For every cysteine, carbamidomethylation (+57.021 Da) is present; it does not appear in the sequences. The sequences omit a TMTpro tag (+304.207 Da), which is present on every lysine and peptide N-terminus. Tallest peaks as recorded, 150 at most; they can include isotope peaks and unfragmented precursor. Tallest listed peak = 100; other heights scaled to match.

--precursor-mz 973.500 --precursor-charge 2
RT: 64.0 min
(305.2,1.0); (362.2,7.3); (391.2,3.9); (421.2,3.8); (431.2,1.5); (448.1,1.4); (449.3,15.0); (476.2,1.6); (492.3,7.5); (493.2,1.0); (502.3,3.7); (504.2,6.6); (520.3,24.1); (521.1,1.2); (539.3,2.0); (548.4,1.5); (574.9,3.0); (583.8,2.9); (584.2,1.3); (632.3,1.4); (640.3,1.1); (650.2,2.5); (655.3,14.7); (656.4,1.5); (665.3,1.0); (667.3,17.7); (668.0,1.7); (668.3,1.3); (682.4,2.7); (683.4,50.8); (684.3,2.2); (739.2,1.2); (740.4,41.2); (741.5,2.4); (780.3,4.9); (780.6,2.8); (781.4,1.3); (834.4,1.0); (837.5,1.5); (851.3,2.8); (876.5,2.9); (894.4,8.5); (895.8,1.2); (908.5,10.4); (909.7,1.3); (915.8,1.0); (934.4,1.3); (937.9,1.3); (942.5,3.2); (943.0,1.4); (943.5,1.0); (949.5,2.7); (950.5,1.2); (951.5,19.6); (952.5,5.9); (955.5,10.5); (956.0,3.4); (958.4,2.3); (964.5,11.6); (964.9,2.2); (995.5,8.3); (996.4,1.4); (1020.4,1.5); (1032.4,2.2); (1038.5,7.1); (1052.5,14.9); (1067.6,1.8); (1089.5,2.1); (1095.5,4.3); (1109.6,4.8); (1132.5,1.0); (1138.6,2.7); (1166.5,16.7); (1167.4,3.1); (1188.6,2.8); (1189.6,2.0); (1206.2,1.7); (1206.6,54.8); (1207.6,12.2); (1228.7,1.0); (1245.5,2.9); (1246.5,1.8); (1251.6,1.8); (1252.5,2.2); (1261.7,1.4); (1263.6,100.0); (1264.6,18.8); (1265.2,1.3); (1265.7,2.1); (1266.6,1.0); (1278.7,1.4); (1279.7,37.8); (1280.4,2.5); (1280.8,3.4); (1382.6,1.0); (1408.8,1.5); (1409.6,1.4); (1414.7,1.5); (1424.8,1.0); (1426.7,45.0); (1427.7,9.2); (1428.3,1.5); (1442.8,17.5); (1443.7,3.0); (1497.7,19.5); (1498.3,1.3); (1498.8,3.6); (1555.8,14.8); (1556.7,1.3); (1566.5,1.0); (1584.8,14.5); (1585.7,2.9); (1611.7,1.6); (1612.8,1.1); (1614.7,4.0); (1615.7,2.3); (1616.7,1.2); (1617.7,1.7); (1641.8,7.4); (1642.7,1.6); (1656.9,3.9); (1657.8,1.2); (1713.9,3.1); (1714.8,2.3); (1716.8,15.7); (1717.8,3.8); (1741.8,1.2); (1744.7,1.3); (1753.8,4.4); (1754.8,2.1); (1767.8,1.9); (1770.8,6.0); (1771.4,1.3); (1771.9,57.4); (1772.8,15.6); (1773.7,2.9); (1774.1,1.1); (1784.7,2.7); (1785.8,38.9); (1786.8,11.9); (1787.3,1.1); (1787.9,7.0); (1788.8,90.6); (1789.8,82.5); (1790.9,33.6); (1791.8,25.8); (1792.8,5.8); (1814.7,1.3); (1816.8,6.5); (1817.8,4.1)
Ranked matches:
1. GSAYGPGGSGAIYLTDR - confident
Molecular formula: C79[13C]7H133N21[15N]2O28
Share of listed intensity explained: 61%
Backbone bonds with an ion: 16 of 16
Organism: Streptomyces formicae
Neutral mass: 1944.985 Da
Order not fixed by the main ion series: none
Labelled peaks: 362.2: b1; 391.2: y3; 421.2: a2; 449.3: b2; 492.3: a3; 502.3: b3-H2O; 504.2: y4; 520.3: b3; 655.3: a4; 667.3: y5; 683.4: b4; 684.3: b4 13C; 740.4: b5; 741.5: b5 13C; 780.3: y6; 851.3: y7; 876.5: b7-H2O; 894.4: b7; 908.5: y8; 909.7: y8 13C; 951.5: b8; 952.5: b8 13C; 964.5: p-H2O^2+; 995.5: y9; 996.4: y9 13C; 1038.5: b9; 1052.5: y10; 1095.5: b10; 1109.6: y11; 1138.6: a11; 1166.5: b11; 1167.4: b11 13C; 1188.6: y12-H2O; 1206.6: y12; 1207.6: y12 13C; 1245.5: y13-H2O; 1246.5: y13-H2O 13C; 1263.6: y13; 1264.6: y13 13C; 1279.7: b12; 1426.7: y14; 1427.7: y14 13C; 1442.8: b13; 1443.7: b13 13C; 1497.7: y15; 1555.8: b14; 1556.7: b14 13C; 1584.8: y16; 1585.7: y16 13C; 1656.9: b15; 1657.8: b15 13C; 1771.9: b16; 1772.8: b16 13C

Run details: Organism of origin: Streptomyces formicae. Recorded for this sample: material: whole-cell biomass; medium: SFM agar; time: 5 days growth. Protease used: trypsin. Fragmentation: CID; instrument: Orbitrap Eclipse. Fragment m/z values are accurate only to about 0.5.